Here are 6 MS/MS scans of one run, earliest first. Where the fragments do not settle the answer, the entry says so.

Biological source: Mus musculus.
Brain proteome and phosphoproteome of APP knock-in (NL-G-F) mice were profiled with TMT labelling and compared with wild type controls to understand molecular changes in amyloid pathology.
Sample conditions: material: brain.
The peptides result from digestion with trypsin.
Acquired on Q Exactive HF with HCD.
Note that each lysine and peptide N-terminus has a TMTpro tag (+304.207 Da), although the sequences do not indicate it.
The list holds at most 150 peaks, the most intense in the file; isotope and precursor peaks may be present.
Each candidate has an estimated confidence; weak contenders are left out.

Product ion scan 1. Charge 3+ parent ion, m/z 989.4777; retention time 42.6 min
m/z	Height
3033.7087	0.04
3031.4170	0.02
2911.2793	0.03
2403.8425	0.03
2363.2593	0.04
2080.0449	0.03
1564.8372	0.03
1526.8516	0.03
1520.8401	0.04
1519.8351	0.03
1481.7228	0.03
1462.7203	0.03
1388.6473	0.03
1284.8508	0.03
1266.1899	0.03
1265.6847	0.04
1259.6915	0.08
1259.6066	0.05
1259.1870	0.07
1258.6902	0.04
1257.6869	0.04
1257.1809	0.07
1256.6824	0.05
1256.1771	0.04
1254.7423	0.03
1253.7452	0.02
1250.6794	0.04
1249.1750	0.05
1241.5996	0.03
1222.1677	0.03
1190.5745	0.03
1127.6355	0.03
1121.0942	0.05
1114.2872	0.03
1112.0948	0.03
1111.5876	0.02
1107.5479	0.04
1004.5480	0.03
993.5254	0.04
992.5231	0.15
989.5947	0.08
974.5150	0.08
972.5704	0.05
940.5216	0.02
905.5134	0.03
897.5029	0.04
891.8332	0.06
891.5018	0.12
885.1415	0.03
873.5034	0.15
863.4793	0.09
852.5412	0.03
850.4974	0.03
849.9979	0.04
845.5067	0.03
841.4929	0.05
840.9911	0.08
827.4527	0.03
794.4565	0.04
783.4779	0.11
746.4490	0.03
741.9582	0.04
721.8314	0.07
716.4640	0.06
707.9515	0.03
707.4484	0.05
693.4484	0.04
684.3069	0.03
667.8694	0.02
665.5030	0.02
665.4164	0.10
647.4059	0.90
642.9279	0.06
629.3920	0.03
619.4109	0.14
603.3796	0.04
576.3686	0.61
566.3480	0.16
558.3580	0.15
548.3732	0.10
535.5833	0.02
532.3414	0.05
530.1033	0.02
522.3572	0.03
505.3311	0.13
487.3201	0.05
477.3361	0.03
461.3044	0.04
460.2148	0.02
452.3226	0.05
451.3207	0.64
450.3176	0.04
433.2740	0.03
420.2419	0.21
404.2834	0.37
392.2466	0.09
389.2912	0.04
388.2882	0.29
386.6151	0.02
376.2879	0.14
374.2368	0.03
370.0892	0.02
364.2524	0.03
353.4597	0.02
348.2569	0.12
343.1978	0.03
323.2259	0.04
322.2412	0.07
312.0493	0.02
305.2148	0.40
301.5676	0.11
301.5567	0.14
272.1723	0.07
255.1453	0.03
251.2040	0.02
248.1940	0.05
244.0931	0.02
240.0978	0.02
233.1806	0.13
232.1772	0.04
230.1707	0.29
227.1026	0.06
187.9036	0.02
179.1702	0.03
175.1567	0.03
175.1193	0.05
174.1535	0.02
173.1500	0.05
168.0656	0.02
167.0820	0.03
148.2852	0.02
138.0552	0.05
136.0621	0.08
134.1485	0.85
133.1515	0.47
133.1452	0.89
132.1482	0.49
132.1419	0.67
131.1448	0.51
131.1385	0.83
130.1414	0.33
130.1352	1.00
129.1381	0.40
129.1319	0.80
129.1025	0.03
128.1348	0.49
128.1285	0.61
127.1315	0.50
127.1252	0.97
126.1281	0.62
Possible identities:
1) DKKES[Phospho]T[Phospho]DES[Phospho]EVDK 0.99
Error: -0.2 ppm; Backbone bonds with an ion: 8 of 12; Protein match: Leucine-rich repeat-containing protein 7 (Lrrc7, Q80TE7); Neutral mass: 2965.411 Da; Residues whose order the peaks leave open: S5-S9
Fragment annotation:
- y1 +K, 451.3207
- y2 +D, 566.3480
- y3 +V, 665.4164
- y4 +E, 794.4565
- b1 +D, 420.2419
- b2 +K, 852.5412
- b3 +K, 1284.8508
- b3 2+, 642.9279
- b4 2+ +E, 707.4484
- y3-H2O, 647.4059
- y5-H3PO4, 863.4793
- y6-H3PO4, 992.5231
- y7-H3PO4, 1107.5479
- b5-H3PO4 2+, 741.9582
- a1, 392.2466
- cleaved tag, 305.2148
- reporter, 126.1281
- reporter, 127.1252
- reporter, 127.1315
- reporter, 128.1285
- reporter, 128.1348
- reporter, 129.1319
- reporter, 129.1381
- reporter, 130.1352
- reporter, 130.1414
- reporter, 131.1385
- reporter, 131.1448
- reporter, 132.1419
- reporter, 132.1482
- reporter, 133.1452
- reporter, 133.1515
- reporter, 134.1485
- y1 iso1, 452.3226
- b4 2+ iso1, 707.9515
- y6-H3PO4 iso1, 993.5254

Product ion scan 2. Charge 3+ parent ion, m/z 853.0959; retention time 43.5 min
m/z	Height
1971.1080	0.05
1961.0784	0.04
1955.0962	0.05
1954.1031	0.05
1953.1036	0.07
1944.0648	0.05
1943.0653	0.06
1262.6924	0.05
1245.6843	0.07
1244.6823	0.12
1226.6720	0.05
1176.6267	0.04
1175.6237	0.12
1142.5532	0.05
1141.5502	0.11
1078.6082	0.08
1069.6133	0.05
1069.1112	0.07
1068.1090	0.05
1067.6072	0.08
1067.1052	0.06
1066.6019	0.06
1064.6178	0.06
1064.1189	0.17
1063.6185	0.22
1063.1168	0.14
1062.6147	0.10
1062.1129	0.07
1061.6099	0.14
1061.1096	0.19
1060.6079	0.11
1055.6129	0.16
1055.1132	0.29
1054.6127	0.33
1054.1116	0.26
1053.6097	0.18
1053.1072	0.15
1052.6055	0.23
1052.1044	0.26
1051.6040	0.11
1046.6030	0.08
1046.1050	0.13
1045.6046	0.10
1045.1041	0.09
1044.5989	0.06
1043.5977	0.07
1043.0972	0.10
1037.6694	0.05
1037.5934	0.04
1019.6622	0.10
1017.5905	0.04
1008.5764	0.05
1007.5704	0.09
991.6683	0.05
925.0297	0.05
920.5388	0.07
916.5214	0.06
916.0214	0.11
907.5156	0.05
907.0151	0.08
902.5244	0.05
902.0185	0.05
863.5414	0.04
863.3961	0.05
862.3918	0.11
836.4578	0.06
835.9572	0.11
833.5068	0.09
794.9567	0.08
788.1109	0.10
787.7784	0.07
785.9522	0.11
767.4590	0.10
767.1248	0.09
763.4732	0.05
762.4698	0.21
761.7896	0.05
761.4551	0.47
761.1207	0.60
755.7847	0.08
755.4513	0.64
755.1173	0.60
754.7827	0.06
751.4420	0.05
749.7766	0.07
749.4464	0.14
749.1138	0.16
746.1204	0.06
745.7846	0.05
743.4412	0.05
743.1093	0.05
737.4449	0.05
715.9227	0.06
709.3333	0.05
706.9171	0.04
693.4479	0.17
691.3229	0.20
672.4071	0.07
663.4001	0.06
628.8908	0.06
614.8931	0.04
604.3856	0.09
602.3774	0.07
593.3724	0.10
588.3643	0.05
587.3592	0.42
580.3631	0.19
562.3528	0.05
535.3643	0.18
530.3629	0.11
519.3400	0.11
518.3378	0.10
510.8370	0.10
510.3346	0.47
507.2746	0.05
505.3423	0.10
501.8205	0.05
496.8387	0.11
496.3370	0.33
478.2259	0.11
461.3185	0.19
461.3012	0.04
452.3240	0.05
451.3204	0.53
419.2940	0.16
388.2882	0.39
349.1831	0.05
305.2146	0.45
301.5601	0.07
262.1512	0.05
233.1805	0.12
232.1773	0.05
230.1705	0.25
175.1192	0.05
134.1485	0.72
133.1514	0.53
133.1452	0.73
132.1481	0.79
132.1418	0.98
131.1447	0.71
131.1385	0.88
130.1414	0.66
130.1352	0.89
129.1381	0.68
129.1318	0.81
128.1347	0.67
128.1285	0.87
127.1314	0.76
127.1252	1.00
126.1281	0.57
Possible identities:
1) RGSKPS[Phospho]AS[Phospho]SAS[Phospho]LEK 0.65
2) RGS[Phospho]KPSAS[Phospho]SAS[Phospho]LEK 0.10
3) RGSKPS[Phospho]ASS[Phospho]AS[Phospho]LEK 0.10
4) none of these 0.15
The doubt is over which residue is modified.
Protein match: Histamine H3 receptor (Hrh3, P58406); Neutral mass: 2556.266 Da
Fragment annotation, taking the likeliest candidate:
- y1 +K, 451.3204
- y2 +E, 580.3631
- y3 +L, 693.4479
- b1 +R, 461.3185
- b2 +G, 518.3378
- b4 +SK, 1037.6694
- b4 2+, 519.3400
- y2-H2O, 562.3528
- y4-H3PO4, 762.4698
- y5-H3PO4, 833.5068
- y6-H3PO4, 920.5388
- b3-H2O, 587.3592
- b4-H2O, 1019.6622
- b4-H2O 2+, 510.3346
- b6-H3PO4 2+, 602.3774
- cleaved tag, 305.2146
- reporter, 126.1281
- reporter, 127.1252
- reporter, 127.1314
- reporter, 128.1285
- reporter, 128.1347
- reporter, 129.1318
- reporter, 129.1381
- reporter, 130.1352
- reporter, 130.1414
- reporter, 131.1385
- reporter, 131.1447
- reporter, 132.1418
- reporter, 132.1481
- reporter, 133.1452
- reporter, 133.1514
- reporter, 134.1485
- y1 iso1, 452.3240
- b4-H2O 2+ iso1, 510.8370
- b3-H2O iso1, 588.3643
- y4-H3PO4 iso1, 763.4732

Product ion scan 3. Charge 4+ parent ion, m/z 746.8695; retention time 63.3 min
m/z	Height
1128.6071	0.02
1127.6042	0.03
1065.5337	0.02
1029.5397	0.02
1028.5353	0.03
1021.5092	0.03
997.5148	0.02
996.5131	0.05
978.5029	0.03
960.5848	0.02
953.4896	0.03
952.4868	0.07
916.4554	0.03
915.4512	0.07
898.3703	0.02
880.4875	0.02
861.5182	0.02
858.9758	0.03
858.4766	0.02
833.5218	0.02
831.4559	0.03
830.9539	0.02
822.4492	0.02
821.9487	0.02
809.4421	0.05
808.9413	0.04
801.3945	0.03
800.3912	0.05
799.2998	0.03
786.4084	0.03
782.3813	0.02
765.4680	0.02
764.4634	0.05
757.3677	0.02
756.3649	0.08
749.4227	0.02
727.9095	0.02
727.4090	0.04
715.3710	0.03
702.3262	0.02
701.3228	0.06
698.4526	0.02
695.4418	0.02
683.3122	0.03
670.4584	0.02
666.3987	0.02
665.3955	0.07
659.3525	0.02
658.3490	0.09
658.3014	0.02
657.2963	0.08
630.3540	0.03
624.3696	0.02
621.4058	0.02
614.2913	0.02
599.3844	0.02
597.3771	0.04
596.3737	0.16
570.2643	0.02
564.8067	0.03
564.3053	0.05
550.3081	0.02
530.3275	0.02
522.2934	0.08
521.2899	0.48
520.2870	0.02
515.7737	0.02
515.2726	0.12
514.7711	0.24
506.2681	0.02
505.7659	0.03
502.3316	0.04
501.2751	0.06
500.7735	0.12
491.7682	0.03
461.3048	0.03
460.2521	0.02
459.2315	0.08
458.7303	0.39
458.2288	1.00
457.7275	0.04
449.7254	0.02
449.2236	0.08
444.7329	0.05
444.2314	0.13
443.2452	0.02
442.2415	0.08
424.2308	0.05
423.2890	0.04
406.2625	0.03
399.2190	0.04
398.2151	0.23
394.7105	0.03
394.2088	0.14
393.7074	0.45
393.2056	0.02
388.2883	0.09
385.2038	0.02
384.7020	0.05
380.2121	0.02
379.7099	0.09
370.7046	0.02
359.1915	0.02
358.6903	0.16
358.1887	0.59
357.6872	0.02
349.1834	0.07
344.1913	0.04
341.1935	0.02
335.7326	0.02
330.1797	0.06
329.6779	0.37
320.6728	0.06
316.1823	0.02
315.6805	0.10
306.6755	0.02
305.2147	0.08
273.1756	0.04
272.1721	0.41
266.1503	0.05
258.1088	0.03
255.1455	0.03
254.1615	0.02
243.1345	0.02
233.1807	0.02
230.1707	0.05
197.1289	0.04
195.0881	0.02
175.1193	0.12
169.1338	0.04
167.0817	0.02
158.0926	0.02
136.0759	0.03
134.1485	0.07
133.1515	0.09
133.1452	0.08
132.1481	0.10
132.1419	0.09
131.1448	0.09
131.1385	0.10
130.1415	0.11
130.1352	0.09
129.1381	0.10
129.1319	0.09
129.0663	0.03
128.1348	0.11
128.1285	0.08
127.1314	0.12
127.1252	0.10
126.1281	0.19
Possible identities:
1) TDHGAEIVYKS[Phospho]PVVSGDTS[Phospho]PR via the M+1 peak 0.80
2) TDHGAEIVY[Phospho]KSPVVSGDTS[Phospho]PR via the M+1 peak 0.15
The doubt is over which residue is modified.
Protein match: Microtubule-associated protein tau (Mapt, P10637); Neutral mass: 2983.449 Da (M+1 peak)
Fragment annotation, taking the likeliest candidate:
- y1 +R, 175.1193
- y2 +P, 272.1721
- y7, 799.2998
- y8 +V, 898.3703
- b1 +T, 406.2625
- b2 +D, 521.2899
- b3 +H, 658.3490
- b3 2+, 329.6779
- b4 +G, 715.3710
- b4 2+, 358.1887
- b5 +A, 786.4084
- b5 2+, 393.7074
- b6 +E, 915.4512
- b6 2+, 458.2288
- b7 +I, 1028.5353
- b7 2+, 514.7711
- b8 +V, 1127.6042
- b8 2+, 564.3053
- y1-NH3, 158.0926
- y2-H2O, 254.1615
- y2-NH3, 255.1455
- y3-H3PO4, 341.1935
- y4-H3PO4, 442.2415
- y6-H3PO4, 614.2913
- y7-H3PO4, 701.3228
- y8-H3PO4, 800.3912
- y10-H3PO4, 996.5131
- b3-H2O 2+, 320.6728
- b4-H2O 2+, 349.1834
- b5-H2O 2+, 384.7020
- b6-H2O 2+, 449.2236
- b7-H2O 2+, 505.7659
- a3, 630.3540
- internal GA, 129.0663
- internal PV-CO, 169.1338
- internal HG, 195.0881
- internal PV, 197.1289
- internal EI, 243.1345
- internal GAE, 258.1088
- internal YK, 596.3737
- internal VYK, 695.4418
- Imm-Y, 136.0759
- cleaved tag, 305.2147
- reporter, 126.1281
- reporter, 127.1252
- reporter, 127.1314
- reporter, 128.1285
- reporter, 128.1348
- reporter, 129.1319
- reporter, 129.1381
- reporter, 130.1352
- reporter, 130.1415
- reporter, 131.1385
- reporter, 131.1448
- reporter, 132.1419
- reporter, 132.1481
- reporter, 133.1452
- reporter, 133.1515
- reporter, 134.1485
- y2 iso1, 273.1756
- b3 2+ iso1, 330.1797
- b4 2+ iso1, 358.6903
- b4 2+ iso2, 359.1915
- b5-H2O 2+ iso1, 385.2038
- b5 2+ iso1, 394.2088
- b5 2+ iso2, 394.7105
- y4-H3PO4 iso1, 443.2452
- b6-H2O 2+ iso1, 449.7254
- b6 2+ iso1, 458.7303
- b6 2+ iso2, 459.2315
- b7-H2O 2+ iso1, 506.2681
- b7 2+ iso1, 515.2726
- b7 2+ iso2, 515.7737
- b2 iso1, 522.2934
- b8 2+ iso1, 564.8067
- internal YK iso1, 597.3771
- b3 iso1, 659.3525
- y7-H3PO4 iso1, 702.3262
- y8-H3PO4 iso1, 801.3945
- b6 iso1, 916.4554
- y10-H3PO4 iso1, 997.5148
- b7 iso1, 1029.5397
- b8 iso1, 1128.6071

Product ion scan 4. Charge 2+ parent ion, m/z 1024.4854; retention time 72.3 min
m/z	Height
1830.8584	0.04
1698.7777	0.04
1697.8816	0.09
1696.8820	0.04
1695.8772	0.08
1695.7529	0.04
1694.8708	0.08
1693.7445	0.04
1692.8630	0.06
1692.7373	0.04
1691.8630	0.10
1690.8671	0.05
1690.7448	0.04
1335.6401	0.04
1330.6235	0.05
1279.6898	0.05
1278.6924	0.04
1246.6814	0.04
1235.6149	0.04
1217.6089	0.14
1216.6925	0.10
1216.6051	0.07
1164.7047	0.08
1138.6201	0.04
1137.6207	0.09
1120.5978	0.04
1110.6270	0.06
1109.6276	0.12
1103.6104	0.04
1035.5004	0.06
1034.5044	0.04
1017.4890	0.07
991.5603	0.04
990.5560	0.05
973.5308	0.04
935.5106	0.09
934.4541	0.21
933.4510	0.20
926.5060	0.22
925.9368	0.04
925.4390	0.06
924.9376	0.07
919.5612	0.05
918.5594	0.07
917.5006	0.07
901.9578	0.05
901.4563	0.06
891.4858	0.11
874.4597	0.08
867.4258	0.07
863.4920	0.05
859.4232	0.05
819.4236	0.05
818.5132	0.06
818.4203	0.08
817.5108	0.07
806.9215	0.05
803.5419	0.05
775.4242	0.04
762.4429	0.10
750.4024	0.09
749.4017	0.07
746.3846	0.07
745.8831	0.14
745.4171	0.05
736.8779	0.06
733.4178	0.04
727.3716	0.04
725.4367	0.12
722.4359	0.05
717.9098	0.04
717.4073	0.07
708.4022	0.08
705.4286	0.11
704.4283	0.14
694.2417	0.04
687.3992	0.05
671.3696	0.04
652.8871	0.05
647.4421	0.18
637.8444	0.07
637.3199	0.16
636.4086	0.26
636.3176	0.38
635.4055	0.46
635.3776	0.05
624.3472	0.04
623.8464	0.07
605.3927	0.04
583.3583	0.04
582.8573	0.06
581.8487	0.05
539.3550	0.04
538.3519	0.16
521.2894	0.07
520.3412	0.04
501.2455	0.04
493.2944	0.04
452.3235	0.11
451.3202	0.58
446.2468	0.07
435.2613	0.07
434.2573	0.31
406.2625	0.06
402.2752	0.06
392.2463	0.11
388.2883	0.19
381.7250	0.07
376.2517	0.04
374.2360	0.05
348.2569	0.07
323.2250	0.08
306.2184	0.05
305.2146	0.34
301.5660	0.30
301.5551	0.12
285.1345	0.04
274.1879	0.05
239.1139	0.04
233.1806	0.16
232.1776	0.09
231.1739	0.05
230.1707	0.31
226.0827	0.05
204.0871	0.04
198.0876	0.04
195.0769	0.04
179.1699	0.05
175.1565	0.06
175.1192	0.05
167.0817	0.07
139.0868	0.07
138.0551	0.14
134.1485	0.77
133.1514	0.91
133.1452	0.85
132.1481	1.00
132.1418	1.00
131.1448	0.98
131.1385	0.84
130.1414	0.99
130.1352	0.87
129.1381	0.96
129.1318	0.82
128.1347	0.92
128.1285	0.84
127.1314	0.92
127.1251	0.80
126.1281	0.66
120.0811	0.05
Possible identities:
1) ESDLS[Phospho]DTLS[Phospho]PSK via the M+1 peak 0.95
Backbone bonds with an ion: 7 of 11; Protein match: Sarcolemmal membrane-associated protein (Slmap, Q3URD3); Neutral mass: 2046.956 Da (M+1 peak); Residues whose order the peaks leave open: S5-S9
Fragment annotation:
- y1 +K, 451.3202
- y2 +S, 538.3519
- y3 +P, 635.4055
- b1 +E, 434.2573
- b2 +S, 521.2894
- b3 +D, 636.3176
- b4 +L, 749.4017
- y2-H2O, 520.3412
- y4-H3PO4, 704.4283
- y5-H3PO4, 817.5108
- y6-H3PO4, 918.5594
- b5-H3PO4, 818.4203
- b6-H3PO4, 933.4510
- b7-H3PO4, 1034.5044
- a1, 406.2625
- a2, 493.2944
- cleaved tag, 305.2146
- reporter, 126.1281
- reporter, 127.1251
- reporter, 127.1314
- reporter, 128.1285
- reporter, 128.1347
- reporter, 129.1318
- reporter, 129.1381
- reporter, 130.1352
- reporter, 130.1414
- reporter, 131.1385
- reporter, 131.1448
- reporter, 132.1418
- reporter, 132.1481
- reporter, 133.1452
- reporter, 133.1514
- reporter, 134.1485
- cleaved tag iso1, 306.2184
- b1 iso1, 435.2613
- y1 iso1, 452.3235
- y2 iso1, 539.3550
- y3 iso1, 636.4086
- b3 iso1, 637.3199
- y4-H3PO4 iso1, 705.4286
- b4 iso1, 750.4024
- y5-H3PO4 iso1, 818.5132
- b5-H3PO4 iso1, 819.4236
- y6-H3PO4 iso1, 919.5612
- b6-H3PO4 iso1, 934.4541
- b7-H3PO4 iso1, 1035.5004

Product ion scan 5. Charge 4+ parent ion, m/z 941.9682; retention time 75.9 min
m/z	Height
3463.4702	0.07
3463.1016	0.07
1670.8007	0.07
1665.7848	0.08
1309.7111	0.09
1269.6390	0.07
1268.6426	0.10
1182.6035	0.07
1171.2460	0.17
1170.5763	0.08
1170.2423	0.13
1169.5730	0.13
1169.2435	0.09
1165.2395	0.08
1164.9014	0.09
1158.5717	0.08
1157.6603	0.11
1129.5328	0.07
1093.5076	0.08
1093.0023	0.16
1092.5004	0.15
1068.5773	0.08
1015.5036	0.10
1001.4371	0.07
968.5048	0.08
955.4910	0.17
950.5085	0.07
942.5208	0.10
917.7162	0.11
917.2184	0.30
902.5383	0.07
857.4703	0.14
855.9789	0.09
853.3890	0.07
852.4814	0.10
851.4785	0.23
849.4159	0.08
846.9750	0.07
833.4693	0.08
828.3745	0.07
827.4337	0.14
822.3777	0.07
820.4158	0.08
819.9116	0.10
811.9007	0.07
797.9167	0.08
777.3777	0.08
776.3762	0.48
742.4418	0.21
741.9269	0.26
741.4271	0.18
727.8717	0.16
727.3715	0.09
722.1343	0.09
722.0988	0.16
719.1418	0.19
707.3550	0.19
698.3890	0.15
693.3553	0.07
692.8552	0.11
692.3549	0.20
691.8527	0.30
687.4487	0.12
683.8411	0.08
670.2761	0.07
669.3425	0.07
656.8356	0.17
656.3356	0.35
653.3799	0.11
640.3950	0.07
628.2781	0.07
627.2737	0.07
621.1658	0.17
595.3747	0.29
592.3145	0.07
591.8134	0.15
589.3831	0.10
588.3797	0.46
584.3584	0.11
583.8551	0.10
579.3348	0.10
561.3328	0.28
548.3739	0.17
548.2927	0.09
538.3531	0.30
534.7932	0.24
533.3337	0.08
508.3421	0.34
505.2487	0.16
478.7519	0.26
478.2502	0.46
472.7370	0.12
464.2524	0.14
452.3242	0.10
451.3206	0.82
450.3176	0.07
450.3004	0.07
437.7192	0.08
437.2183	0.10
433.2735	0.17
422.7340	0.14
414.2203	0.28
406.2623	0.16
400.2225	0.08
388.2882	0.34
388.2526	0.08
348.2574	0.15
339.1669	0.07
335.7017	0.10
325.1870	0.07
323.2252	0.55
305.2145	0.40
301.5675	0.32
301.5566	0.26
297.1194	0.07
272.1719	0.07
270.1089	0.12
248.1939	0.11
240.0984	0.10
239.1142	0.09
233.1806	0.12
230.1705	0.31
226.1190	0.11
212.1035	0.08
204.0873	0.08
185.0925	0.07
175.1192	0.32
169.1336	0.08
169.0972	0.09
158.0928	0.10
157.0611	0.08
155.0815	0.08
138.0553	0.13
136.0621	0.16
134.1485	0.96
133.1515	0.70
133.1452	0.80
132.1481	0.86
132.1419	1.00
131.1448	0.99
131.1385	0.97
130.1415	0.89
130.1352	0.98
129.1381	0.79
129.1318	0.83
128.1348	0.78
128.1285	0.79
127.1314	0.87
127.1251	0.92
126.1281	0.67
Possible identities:
1) QQHEQLNEAAQGILTGPGDM[Oxidation]S[Phospho]PSASQVHK via the M+2 peak 0.65
2) QQHEQLNEAAQGILT[Phospho]GPGDM[Oxidation]SPSASQVHK via the M+2 peak 0.30
The doubt is over which residue is modified.
Protein match: Microtubule-actin cross-linking factor 1, isoforms 1/2/3/4 (Macf1, Q9QXZ0); Neutral mass: 3763.844 Da (M+2 peak)
Fragment annotation, taking the likeliest candidate:
- y1 +K, 451.3206
- y2 +H, 588.3797
- y3 +V, 687.4487
- y5 +SQ, 902.5383
- y8 +PSA, 1157.6603
- y8 2+, 579.3348
- y12 2+, 822.3777
- y28 2+, 1665.7848
- b1 +Q, 433.2735
- b2 +Q, 561.3328
- b3 +H, 698.3890
- b4 +E, 827.4337
- b4 2+, 414.2203
- b5 +Q, 955.4910
- b5 2+, 478.2502
- b6 +L, 1068.5773
- b6 2+, 534.7932
- b7 2+ +N, 591.8134
- b8 2+ +E, 656.3356
- b9 2+ +A, 691.8527
- b10 2+ +A, 727.3715
- b12 2+ +QG, 819.9116
- a2, 533.3337
- internal GPG, 212.1035
- internal PGD, 270.1089
- cleaved tag, 305.2145
- reporter, 126.1281
- reporter, 127.1251
- reporter, 127.1314
- reporter, 128.1285
- reporter, 128.1348
- reporter, 129.1318
- reporter, 129.1381
- reporter, 130.1352
- reporter, 130.1415
- reporter, 131.1385
- reporter, 131.1448
- reporter, 132.1419
- reporter, 132.1481
- reporter, 133.1452
- reporter, 133.1515
- reporter, 134.1485
- y1 iso1, 452.3242
- b5 2+ iso1, 478.7519
- y2 iso1, 589.3831
- b7 2+ iso1, 592.3145
- b8 2+ iso1, 656.8356
- b9 2+ iso1, 692.3549
- b9 2+ iso2, 692.8552
- b9 2+ iso3, 693.3553
- b10 2+ iso1, 727.8717
- b12 2+ iso1, 820.4158

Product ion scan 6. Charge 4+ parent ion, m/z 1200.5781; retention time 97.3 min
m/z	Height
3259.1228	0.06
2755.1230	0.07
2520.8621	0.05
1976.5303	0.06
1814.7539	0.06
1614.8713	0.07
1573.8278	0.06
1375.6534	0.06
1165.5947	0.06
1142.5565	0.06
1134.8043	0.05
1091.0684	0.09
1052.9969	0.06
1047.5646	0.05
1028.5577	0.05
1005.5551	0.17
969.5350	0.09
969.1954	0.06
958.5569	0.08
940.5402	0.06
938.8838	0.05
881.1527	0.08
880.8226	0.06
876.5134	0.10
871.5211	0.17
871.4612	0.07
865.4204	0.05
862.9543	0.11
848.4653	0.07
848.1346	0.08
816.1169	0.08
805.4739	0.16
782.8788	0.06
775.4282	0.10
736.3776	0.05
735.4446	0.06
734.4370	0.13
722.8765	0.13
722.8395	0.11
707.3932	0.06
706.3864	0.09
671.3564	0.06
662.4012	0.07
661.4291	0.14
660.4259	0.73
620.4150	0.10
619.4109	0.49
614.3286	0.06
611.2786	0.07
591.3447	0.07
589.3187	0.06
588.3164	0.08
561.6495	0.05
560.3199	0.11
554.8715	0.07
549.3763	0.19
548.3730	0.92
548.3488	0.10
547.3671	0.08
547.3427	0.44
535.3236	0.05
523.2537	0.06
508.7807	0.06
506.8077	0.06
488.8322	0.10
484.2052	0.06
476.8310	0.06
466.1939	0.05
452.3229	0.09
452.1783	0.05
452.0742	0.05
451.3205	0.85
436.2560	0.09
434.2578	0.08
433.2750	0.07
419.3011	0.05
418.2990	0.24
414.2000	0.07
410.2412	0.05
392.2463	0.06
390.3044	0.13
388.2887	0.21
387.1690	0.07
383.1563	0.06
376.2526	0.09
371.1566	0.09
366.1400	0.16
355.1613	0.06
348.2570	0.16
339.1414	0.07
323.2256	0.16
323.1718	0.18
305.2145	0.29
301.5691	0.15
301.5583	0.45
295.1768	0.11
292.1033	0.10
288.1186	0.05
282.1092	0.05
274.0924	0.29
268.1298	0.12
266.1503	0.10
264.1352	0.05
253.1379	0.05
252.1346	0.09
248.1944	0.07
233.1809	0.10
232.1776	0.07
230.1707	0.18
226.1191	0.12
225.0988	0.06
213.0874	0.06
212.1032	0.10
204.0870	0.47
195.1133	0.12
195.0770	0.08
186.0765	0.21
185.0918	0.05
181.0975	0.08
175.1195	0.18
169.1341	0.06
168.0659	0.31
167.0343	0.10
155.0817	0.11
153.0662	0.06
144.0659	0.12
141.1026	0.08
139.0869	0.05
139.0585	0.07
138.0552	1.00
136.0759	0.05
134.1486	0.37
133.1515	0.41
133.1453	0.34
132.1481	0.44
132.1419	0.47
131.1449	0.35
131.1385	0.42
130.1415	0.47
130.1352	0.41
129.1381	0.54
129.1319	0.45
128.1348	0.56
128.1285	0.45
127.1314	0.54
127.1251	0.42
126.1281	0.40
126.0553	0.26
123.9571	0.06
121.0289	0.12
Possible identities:
1) IELPNST[Phospho]STEVEM[Oxidation]TPSSEASEPVQN[Deamidated]GNLSHNIEAADAPK 0.10
2) IELPNST[Phospho]STEVEM[Oxidation]TPSSEASEPVQNGN[Deamidated]LSHNIEAADAPK 0.10
3) IELPNST[Phospho]STEVEM[Oxidation]TPSSEASEPVQNGNLSHN[Deamidated]IEAADAPK 0.10
4) IELPNSTSTEVEM[Oxidation]T[Phospho]PSSEASEPVQNGNLSHNIEAADAPK via the M+1 peak 0.10
5) none of these 0.60
Neutral mass: 4798.283 Da
Fragment annotation, taking the likeliest candidate:
- y1 +K, 451.3205
- y2 +P, 548.3730
- y3 +A, 619.4109
- y4 +D, 734.4370
- y5 +A, 805.4739
- y6 +A, 876.5134
- y7 +E, 1005.5551
- b1 +I, 418.2990
- b2 +E, 547.3427
- b3 +L, 660.4259
- b5 +PN, 871.5211
- b6 +S, 958.5569
- b6-H2O, 940.5402
- a1, 390.3044
- internal SEA, 288.1186
- internal SHN, 339.1414
- internal ADAP, 355.1613
- internal PVQN[Deamidated]GN, 611.2786
- cleaved tag, 305.2145
- reporter, 126.1281
- reporter, 127.1251
- reporter, 127.1314
- reporter, 128.1285
- reporter, 128.1348
- reporter, 129.1319
- reporter, 129.1381
- reporter, 130.1352
- reporter, 130.1415
- reporter, 131.1385
- reporter, 131.1449
- reporter, 132.1419
- reporter, 132.1481
- reporter, 133.1453
- reporter, 133.1515
- reporter, 134.1486
- b1 iso1, 419.3011
- y1 iso1, 452.3229
- b2 iso1, 548.3488
- y2 iso1, 549.3763
- y3 iso1, 620.4150
- b3 iso1, 661.4291
- y4 iso1, 735.4446